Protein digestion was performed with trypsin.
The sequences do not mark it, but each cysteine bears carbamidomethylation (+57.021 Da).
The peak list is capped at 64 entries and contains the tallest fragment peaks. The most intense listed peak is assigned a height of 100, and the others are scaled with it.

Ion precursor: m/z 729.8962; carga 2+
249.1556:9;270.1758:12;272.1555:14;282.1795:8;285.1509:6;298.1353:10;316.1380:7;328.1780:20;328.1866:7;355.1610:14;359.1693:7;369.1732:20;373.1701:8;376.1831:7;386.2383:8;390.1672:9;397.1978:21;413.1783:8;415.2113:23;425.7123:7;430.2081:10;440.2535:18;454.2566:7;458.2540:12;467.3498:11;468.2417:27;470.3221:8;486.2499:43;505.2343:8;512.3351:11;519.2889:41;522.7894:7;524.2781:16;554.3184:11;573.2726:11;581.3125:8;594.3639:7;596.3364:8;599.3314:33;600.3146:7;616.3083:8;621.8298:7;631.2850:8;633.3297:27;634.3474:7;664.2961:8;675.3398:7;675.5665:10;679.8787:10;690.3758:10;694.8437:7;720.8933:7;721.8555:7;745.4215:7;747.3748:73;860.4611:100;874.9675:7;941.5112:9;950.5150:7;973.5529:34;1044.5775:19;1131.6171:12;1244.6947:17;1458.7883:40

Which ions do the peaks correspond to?
519.2889 [y_5+], 633.3297 [y_6+], 747.3748 [y_7+], 860.4611 [y_8+], 973.5529 [y_9+], 1044.5775 [y_10+], 522.7894 [y_10++], 1131.6171 [y_11+], 1244.6947 [y_12+], 328.1866 [b_3+], 415.2113 [b_4+], 486.2499 [b_5+], 599.3314 [b_6+], 616.3083 [y_6-NH3+], 468.2417 [b_5-H2O+], 720.8933 [precursor-H2O++], 1458.7883 [precursor+], 359.1693 [int(NPF)], 430.2081 [int(NPFA)]

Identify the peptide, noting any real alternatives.
- VDLSAILNNPFAGK: firm

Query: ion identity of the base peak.
m/z 860.4611 represents y_8+, namely the last 8 residues (LNNPFAGK), charge 1+.